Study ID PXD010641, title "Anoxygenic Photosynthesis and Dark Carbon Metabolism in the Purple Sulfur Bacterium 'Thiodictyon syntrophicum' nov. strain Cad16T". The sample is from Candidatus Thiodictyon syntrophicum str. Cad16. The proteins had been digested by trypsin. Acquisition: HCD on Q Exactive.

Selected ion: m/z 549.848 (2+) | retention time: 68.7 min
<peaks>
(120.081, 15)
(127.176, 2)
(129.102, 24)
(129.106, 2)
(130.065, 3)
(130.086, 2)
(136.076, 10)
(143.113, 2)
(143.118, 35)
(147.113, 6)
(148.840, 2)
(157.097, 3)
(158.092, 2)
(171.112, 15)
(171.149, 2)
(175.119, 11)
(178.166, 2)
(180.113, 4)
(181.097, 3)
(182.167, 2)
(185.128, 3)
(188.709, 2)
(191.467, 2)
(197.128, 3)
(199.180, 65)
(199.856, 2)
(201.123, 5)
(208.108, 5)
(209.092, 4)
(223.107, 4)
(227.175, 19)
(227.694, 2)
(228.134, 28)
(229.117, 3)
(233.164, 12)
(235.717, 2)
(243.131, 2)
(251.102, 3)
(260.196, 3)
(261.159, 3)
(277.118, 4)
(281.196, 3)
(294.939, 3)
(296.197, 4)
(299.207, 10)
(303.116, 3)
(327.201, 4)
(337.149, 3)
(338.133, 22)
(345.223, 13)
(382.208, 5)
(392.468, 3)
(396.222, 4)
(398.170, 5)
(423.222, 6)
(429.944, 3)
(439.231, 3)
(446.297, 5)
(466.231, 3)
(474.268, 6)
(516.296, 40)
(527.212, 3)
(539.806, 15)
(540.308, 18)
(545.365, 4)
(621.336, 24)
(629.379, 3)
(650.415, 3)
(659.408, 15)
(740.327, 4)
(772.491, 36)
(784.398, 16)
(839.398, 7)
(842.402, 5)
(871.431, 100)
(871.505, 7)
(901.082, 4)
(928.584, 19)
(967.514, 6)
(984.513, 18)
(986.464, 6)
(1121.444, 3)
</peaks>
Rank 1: GLGVLNVSVIK
Posterior probability: 0.99
Explained intensity: 26%
Bond coverage: 8 of 10
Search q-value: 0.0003
From protein: DUF4426 domain-containing protein (THSYN_20585, A0A2K8UBZ2)
Peak identities:
147.113 → y1+
260.196 → y2+
446.297 → y4+
545.365 → y5+
659.408 → y6+
772.491 → y7+
928.584 → y9+
171.112 → b2+
228.134 → b3+
327.201 → b4+
129.102 → y1-H2O+
130.086 → y1-NH3+
143.118 → a2+
299.207 → a4+